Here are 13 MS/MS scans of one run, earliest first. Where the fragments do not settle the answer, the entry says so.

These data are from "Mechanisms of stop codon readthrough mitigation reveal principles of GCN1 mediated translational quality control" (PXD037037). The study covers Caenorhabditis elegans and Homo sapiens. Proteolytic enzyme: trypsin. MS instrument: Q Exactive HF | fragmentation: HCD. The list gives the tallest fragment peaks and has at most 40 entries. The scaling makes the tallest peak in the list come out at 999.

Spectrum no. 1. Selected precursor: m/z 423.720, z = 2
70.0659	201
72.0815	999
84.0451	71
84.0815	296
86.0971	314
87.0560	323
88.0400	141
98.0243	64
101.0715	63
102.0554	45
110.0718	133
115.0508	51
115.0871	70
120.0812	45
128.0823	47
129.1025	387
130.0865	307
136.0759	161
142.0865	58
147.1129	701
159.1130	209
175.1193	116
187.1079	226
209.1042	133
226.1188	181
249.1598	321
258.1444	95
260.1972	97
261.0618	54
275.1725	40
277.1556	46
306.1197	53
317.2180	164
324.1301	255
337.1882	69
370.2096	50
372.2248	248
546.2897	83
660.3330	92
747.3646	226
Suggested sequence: VSNNN(+0.98)GLK
Confidence: 90%
Alternatives: VSNN(+0.98)NGLK, probability 10%
Ion assignments (top candidate): 72.0815 [Imm-V]; 147.1129 [y1+]; 129.1025 [y1-H2O+]; 87.0560 [Imm-N]; 86.0971 [Imm-L/I]; 130.0865 [y1-NH3+]; 84.0815 [Imm-K-NH3]; 187.1079 [b2+]; 747.3646 [y7+]; 159.1130 [a2+]; 317.2180 [y3+]; 260.1972 [y2+]; 660.3330 [y6+]; 546.2897 [y5+]

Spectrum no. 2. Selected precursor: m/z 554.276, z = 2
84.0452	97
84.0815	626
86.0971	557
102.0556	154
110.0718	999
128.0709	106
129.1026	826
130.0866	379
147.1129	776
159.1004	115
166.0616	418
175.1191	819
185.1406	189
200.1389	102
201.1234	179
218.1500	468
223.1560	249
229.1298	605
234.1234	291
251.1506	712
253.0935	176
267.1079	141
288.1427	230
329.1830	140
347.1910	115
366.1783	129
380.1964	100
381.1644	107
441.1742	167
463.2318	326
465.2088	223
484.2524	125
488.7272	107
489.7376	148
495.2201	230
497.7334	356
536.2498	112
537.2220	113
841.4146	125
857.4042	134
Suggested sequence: LHDELH(+15.99)EAK
Confidence: 35%
Alternatives: none found
Ion assignments: 110.0718 [Imm-H]; 129.1026 [y1-H2O+]; 147.1129 [y1+]; 251.1506 [b2+]; 84.0815 [Imm-K-NH3]; 86.0971 [Imm-L/I]; 218.1500 [y2+]; 130.0866 [y1-NH3+]; 497.7334 [y8++]; 223.1560 [a2+]; 495.2201 [b4+]; 201.1234 [y2-NH3+]; 253.0935 [internal HD]; 102.0556 [Imm-E]; 329.1830 [y3-H2O+]; 857.4042 [y7+]; 366.1783 [b3+]; 347.1910 [y3+]; 488.7272 [y8-H2O++]; 200.1389 [y2-H2O+]; 84.0452 [Imm-E-H2O]

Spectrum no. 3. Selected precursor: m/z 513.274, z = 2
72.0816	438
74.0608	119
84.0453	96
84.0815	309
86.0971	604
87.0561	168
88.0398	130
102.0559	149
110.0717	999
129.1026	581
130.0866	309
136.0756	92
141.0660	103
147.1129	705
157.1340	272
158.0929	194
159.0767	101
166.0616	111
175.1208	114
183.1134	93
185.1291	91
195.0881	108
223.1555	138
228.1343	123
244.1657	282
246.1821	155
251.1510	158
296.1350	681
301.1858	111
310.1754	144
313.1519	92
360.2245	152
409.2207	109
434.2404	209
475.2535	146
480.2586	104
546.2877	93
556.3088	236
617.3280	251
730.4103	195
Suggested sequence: TGHLAAN(+0.98)NVK
Confidence: 90%
Alternatives: TGHLAANN(+0.98)VK, probability 5%
Ion assignments (top candidate): 110.0717 [Imm-H]; 147.1129 [y1+]; 296.1350 [b3+]; 86.0971 [Imm-L/I]; 129.1026 [y1-H2O+]; 72.0816 [Imm-V]; 84.0815 [Imm-K-NH3]; 130.0866 [y1-NH3+]; 157.1340 [internal LA-CO]; 617.3280 [y6+]; 434.2404 [y8++]; 730.4103 [y7+]; 87.0561 [Imm-N]; 251.1510 [internal HL]; 246.1821 [y2+]; 360.2245 [y3+]; 475.2535 [y4+]; 223.1555 [internal HL-CO]; 74.0608 [a1+]; 409.2207 [b4+]; 195.0881 [internal GH]; 480.2586 [b5+]; 141.0660 [b2-H2O+]; 159.0767 [b2+]; 546.2877 [y5+]; 185.1291 [internal LA]

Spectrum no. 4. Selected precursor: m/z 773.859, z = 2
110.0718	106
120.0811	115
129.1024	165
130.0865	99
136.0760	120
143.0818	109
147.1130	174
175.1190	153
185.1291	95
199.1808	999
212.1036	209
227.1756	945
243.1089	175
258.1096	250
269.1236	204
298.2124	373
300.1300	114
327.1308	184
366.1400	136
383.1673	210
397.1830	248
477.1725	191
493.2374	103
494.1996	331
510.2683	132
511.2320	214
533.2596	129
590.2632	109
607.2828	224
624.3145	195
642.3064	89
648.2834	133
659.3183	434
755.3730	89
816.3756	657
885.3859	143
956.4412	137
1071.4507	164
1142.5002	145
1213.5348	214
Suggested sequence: no confident match

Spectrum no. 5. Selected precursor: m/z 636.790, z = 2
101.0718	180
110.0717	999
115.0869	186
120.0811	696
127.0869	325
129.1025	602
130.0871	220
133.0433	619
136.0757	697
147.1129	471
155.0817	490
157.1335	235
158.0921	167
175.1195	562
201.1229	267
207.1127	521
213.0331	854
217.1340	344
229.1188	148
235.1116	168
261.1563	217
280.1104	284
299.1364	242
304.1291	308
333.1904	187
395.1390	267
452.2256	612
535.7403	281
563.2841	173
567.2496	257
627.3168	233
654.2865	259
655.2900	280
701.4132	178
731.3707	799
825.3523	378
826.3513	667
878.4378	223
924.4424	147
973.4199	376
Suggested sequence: AYC(+57.02)FPASGGSGAK
Confidence: 90%
Alternatives: none found
Ion assignments: 731.3707 [y9+]; 136.0757 [Imm-Y]; 120.0811 [Imm-F]; 133.0433 [Imm-C(cam)]; 129.1025 [y1-H2O+]; 207.1127 [a2+]; 147.1129 [y1+]; 201.1229 [y2-NH3+]; 395.1390 [b3+]; 878.4378 [y10+]; 130.0871 [y1-NH3+]; 563.2841 [y7+]; 235.1116 [b2+]

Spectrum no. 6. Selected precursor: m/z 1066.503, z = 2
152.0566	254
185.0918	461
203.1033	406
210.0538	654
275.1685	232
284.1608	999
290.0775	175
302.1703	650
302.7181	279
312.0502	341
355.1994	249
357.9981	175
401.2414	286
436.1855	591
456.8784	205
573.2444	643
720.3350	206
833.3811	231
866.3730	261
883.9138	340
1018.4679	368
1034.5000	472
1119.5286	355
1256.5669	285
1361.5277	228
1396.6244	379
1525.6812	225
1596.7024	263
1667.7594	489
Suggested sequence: no peptide assigned

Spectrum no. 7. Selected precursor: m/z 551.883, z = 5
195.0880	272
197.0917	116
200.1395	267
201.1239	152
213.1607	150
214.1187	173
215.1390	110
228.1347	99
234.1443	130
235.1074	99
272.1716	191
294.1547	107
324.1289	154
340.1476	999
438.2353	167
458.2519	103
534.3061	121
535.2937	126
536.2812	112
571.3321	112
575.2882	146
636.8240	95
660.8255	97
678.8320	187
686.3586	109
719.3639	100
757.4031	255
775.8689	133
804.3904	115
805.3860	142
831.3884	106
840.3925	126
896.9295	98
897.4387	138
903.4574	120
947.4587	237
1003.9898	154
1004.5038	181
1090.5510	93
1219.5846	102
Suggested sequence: VNLEGHVLTIEGHHEVK(+58.01)TEHGFSK
Confidence: 75%
Alternatives: none found
Ion assignments: 947.4587 [y16++]; 678.8320 [y11++]; 214.1187 [b2+]; 438.2353 [y4+]; 1003.9898 [y17++]; 324.1289 [internal EGH]; 575.2882 [y5+]; 805.3860 [y7+]; 897.4387 [y15++ M+1]; 775.8689 [y13++]; 234.1443 [y2+]; 840.3925 [y14++]; 197.0917 [b2-NH3+]; 294.1547 [internal GHV]; 831.3884 [y14-H2O++]; 1219.5846 [y10+]; 896.9295 [y15++]; 1090.5510 [y9+]

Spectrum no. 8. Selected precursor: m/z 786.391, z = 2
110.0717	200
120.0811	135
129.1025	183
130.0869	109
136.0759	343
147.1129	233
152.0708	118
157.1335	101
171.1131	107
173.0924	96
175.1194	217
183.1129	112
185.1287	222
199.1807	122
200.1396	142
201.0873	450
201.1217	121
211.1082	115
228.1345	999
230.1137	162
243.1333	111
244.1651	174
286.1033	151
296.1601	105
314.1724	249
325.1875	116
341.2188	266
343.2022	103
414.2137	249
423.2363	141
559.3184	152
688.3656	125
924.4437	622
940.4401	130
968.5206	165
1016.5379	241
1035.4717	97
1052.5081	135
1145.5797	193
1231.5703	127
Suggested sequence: unassigned

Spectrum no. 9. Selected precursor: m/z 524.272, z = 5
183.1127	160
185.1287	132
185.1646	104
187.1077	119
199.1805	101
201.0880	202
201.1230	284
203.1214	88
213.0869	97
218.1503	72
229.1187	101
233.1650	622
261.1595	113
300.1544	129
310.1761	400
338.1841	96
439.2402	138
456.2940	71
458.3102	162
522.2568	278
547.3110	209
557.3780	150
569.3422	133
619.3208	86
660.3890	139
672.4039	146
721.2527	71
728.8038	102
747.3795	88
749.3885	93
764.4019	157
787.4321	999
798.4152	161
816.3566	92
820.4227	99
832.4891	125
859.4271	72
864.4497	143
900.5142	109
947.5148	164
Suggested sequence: VAEVLANGGHDVTMIHLSHLPDYK at M+1
Confidence: 60%
Alternatives: none found
Ion assignments: 310.1761 [y2+]; 522.2568 [y4+]; 300.1544 [b3+]; 859.4271 [y7+]

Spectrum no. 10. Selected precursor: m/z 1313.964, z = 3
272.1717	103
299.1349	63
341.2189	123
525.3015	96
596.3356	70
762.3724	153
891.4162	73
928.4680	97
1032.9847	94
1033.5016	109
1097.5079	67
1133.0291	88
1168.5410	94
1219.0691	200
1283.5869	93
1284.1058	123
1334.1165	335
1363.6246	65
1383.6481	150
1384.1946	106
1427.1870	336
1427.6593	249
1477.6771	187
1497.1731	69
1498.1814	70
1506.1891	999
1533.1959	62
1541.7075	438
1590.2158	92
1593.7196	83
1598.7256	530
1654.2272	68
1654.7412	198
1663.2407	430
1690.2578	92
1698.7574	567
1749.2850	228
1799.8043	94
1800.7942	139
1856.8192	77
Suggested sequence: LLNTTAENAGTSVTETAAETVRDTETASNVESGSSTAPR at M+1
Confidence: 99%
Alternatives: none found
Ion assignments: 1506.1891 [y30++]; 1698.7574 [y34++]; 1598.7256 [y32++]; 1541.7075 [y31++]; 1663.2407 [y33++]; 1427.1870 [y28++]; 1334.1165 [y26++]; 1749.2850 [y35++]; 1219.0691 [y24++]; 1654.7412 [y33-NH3++]; 1477.6771 [y29++]; 762.3724 [y8+]; 1383.6481 [y27++]; 341.2189 [b3+]; 272.1717 [y2+]; 928.4680 [b9+]; 525.3015 [b5-H2O+]; 1168.5410 [y23++]; 1032.9847 [y20++]; 1799.8043 [y36++]; 1283.5869 [y25++]; 1690.2578 [y34-NH3++]; 1590.2158 [y32-NH3++]; 1133.0291 [y22++]; 1593.7196 [y16+]; 1856.8192 [y37++]; 891.4162 [y9+]; 596.3356 [b6-H2O+]; 1497.1731 [y30-H2O++]; 1654.2272 [y33-H2O++]; 1097.5079 [y21++]; 1363.6246 [y14+]; 1533.1959 [y31-NH3++]

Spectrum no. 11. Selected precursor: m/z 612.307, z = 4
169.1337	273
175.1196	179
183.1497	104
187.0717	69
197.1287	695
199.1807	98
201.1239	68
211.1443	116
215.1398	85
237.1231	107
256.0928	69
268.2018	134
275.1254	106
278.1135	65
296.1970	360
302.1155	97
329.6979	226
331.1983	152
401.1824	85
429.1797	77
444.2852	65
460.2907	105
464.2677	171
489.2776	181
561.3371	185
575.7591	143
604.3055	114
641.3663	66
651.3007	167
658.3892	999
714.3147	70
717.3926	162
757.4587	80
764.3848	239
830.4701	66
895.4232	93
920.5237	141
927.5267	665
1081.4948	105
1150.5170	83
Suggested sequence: HHQTFIMGES(-18.01)YGGVYVPTLTAR
Confidence: 85%
Alternatives: none found
Ion assignments: 658.3892 [y6+]; 197.1287 [internal VP]; 169.1337 [internal VP-CO]; 764.3848 [b6+]; 329.6979 [y6++]; 561.3371 [y5+]; 175.1196 [y1+]; 651.3007 [b5+]; 575.7591 [b10++]; 920.5237 [y8+]; 275.1254 [b2+]; 1081.4948 [b9+]; 460.2907 [y4+]; 895.4232 [b7+]; 215.1398 [internal TL]; 1150.5170 [b10+]; 757.4587 [y7+]; 714.3147 [b13++]; 256.0928 [internal GES(-18.01)]; 187.0717 [internal GE]; 641.3663 [y6-NH3+]; 278.1135 [internal YGG]

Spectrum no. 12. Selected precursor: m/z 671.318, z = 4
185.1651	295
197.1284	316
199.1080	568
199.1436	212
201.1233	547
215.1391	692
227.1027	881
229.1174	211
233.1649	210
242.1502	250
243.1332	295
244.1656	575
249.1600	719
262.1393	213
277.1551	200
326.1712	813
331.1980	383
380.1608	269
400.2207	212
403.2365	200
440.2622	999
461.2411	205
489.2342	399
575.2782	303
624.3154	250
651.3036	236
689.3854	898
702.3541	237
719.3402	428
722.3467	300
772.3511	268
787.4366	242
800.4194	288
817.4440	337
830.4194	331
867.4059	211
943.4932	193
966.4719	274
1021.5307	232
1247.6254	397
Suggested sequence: ELSPTVSNEM(+15.99)LYHAFSHFGDVER at M+1
Confidence: 50%
Alternatives: ELSP(+15.99)TVSNEMLYHAFSHFGDVER at M+1, probability 5%
Ion assignments (top candidate): 215.1391 [a2+]; 575.2782 [y5+]; 722.3467 [y6+]; 243.1332 [b2+]; 651.3036 [y11++]

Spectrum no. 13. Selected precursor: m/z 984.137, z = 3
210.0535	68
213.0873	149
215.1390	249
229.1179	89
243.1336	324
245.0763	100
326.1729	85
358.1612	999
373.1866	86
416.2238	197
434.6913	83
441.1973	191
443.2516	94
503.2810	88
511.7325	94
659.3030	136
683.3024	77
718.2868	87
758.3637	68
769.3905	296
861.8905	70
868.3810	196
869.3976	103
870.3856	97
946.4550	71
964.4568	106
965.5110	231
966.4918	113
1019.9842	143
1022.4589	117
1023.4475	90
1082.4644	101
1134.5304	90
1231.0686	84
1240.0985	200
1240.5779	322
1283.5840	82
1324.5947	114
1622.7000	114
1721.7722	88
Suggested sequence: LEDLPDLDFAVVSHDHYDHLDADAVK at M+1
Confidence: 90%
Alternatives: none found
Ion assignments: 358.1612 [b3+]; 243.1336 [b2+]; 215.1390 [a2+]; 1240.0985 [y22++]; 441.1973 [internal DLPD]; 213.0873 [internal PD]; 1019.9842 [y18++]; 659.3030 [internal PDLDFA]; 1622.7000 [y14+]; 245.0763 [internal ED]; 229.1179 [internal DL]; 503.2810 [y5+]; 1721.7722 [y15+]; 326.1729 [internal DLP]; 1231.0686 [y22-H2O++]; 1283.5840 [y11+]; 946.4550 [y17++]